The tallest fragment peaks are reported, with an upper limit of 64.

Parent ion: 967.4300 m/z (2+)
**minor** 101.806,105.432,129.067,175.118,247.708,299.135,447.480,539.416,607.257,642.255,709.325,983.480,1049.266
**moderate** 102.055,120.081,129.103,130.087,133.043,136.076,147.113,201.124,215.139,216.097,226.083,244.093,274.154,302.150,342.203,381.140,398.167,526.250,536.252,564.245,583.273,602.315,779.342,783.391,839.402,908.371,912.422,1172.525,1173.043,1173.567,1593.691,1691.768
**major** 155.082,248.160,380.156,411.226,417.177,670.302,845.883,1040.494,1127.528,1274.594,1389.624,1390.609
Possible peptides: {"ENPGFDFSGAEISGN[+0.9840]YTK": "high, 99%"}
Precursor mass error: +4.0 ppm; Backbone bonds with an ion: 16 of 17; Source protein: NudC domain-containing protein 2 (NUDCD2, Q8WVJ2); Location: 130-147
Fragment matches: 845.883: y_16 2+ | 417.177: internal PGFD | 670.302: y_6 | 1127.528: y_11 | 1389.624: y_13 | 1040.494: y_10 | 411.226: y_3 | 1274.594: y_12 | 155.082: internal PG | 380.156: b_4-H2O | 248.160: y_2 | 1390.609: b_14-H2O | 147.113: y_1 | 583.273: y_5 | 244.093: b_2 | 912.422: y_8 | 120.081: imm F | 526.250: y_4 | 129.103: y_1-H2O | 226.083: b_2-H2O | 564.245: internal PGFDF | 1593.691: y_15 | 216.097: a_2 | 783.391: y_7 | 398.167: b_4 | 136.076: imm Y | 130.087: y_1-NH3 | 302.150: internal PGF | 381.140: b_4-NH3 | 201.124: internal IS | 102.055: a_1 | 642.255: b_6-H2O | 983.480: y_9 | 129.067: internal GA

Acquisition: Sample from Homo sapiens. Recorded for this sample: strain: MCF7; material: cell line. Protein digestion was performed with trypsin. Ions fragmented via HCD.